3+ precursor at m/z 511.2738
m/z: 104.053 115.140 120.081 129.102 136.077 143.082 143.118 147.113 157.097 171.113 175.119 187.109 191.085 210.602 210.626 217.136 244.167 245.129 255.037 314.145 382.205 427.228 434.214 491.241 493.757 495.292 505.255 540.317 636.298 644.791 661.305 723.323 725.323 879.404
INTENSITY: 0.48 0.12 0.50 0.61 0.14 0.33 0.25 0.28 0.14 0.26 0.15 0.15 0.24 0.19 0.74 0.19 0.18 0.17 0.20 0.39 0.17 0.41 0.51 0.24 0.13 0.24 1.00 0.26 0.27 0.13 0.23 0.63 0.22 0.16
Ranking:
- LGANAILGVSMAC[+71.0371]AR[+14.0157] 0.30
Observed mass: 1530.800 Da
Peak annotations: 104.053 (M immonium); 129.102 (internal-GV-CO); 143.118 (a2); 157.097 (internal-GV); 171.113 (b2); 187.109 (internal-VS); 314.145 (internal-GANA); 427.228 (b5); 434.214 (y3); 505.255 (y4); 540.317 (b6); 636.298 (y5); 723.323 (y6); 879.404 (y8)

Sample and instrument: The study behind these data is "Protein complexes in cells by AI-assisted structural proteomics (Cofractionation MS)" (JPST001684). Sample organism: Bacillus subtilis subsp. subtilis str. 168. Conditions of this sample: strain: 168. Digestion of the proteins employed trypsin. The instrument used was Q Exactive.